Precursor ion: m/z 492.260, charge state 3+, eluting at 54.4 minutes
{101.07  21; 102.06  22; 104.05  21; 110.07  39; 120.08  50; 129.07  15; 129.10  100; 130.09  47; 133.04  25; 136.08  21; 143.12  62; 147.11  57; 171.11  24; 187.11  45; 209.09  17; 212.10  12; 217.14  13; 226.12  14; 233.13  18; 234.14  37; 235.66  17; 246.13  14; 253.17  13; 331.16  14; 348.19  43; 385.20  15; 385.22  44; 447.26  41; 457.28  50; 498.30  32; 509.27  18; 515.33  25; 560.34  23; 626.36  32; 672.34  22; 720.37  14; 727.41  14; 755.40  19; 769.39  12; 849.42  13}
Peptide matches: {"LRDLQEC[Carbamidomethyl]LVNSK": 0.99}
Modifications: carbamidomethylation on C7 | Molecular formula: C61H107N19O21S | Calculated monoisotopic mass: 1473.7610 Da | Bond coverage: 9 of 11 | Source protein: A-kinase anchor protein 9 (Akap9, Q70FJ1) | Species: Mus musculus | Precursor neutral mass: 1473.758 Da | Order not shown by the fragments: L1-D3
Peak identities:
{101.07  21 = imm(Q); 102.06  22 = imm(E); 104.05  21 = n/a; 110.07  39 = n/a; 120.08  50 = n/a; 129.07  15 = n/a; 129.10  100 = y1-H2O; 130.09  47 = y1-NH3; 133.04  25 = imm(C(cam)); 136.08  21 = n/a; 143.12  62 = n/a; 147.11  57 = y1; 171.11  24 = n/a; 187.11  45 = n/a; 209.09  17 = n/a; 212.10  12 = n/a; 217.14  13 = n/a; 226.12  14 = n/a; 233.13  18 = n/a; 234.14  37 = y2; 235.66  17 = n/a; 246.13  14 = n/a; 253.17  13 = b2-NH3; 331.16  14 = y3-NH3; 348.19  43 = y3; 385.20  15 = n/a; 385.22  44 = b3; 447.26  41 = y4; 457.28  50 = n/a; 498.30  32 = b4; 509.27  18 = n/a; 515.33  25 = n/a; 560.34  23 = y5; 626.36  32 = b5; 672.34  22 = y11-H2O 2+; 720.37  14 = y6; 727.41  14 = a6; 755.40  19 = b6; 769.39  12 = n/a; 849.42  13 = y7}

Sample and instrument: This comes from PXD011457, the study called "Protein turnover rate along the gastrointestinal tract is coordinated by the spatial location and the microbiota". organism=Mus musculus. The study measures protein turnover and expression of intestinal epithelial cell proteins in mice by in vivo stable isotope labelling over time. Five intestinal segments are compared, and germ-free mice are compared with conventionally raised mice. Proteins were digested with trypsin. Fragmentation = HCD.